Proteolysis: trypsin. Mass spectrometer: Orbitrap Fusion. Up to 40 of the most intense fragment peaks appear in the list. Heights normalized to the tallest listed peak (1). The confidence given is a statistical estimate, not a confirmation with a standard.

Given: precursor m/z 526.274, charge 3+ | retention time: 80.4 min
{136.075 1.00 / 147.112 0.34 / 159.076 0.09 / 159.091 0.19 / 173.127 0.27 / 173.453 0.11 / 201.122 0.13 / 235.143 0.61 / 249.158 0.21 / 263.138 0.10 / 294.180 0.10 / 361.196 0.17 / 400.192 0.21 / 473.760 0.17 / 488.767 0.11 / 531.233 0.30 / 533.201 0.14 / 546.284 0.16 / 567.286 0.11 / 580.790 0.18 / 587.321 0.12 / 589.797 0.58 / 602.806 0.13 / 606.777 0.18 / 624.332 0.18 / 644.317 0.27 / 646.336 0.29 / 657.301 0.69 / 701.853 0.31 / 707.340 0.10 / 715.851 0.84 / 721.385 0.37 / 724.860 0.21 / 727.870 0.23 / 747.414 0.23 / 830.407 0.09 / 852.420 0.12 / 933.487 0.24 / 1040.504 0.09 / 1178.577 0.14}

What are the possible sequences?
RENMLWFRAPEK (confident)

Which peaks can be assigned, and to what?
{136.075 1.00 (?) / 147.112 0.34 (y1) / 159.076 0.09 (?) / 159.091 0.19 (imm. W) / 173.127 0.27 (?) / 173.453 0.11 (?) / 201.122 0.13 (?) / 235.143 0.61 (?) / 249.158 0.21 (?) / 263.138 0.10 (?) / 294.180 0.10 (?) / 361.196 0.17 (?) / 400.192 0.21 (b3) / 473.760 0.17 (?) / 488.767 0.11 (?) / 531.233 0.30 (b4) / 533.201 0.14 (?) / 546.284 0.16 (?) / 567.286 0.11 (b8++) / 580.790 0.18 (?) / 587.321 0.12 (?) / 589.797 0.58 (?) / 602.806 0.13 (b9++) / 606.777 0.18 (?) / 624.332 0.18 (?) / 644.317 0.27 (b5) / 646.336 0.29 (y10++) / 657.301 0.69 (?) / 701.853 0.31 (y11-H2O++) / 707.340 0.10 (b11-NH3++) / 715.851 0.84 (b11++) / 721.385 0.37 (?) / 724.860 0.21 (?) / 727.870 0.23 (?) / 747.414 0.23 (y6) / 830.407 0.09 (?) / 852.420 0.12 (?) / 933.487 0.24 (y7) / 1040.504 0.09 (?) / 1178.577 0.14 (?)}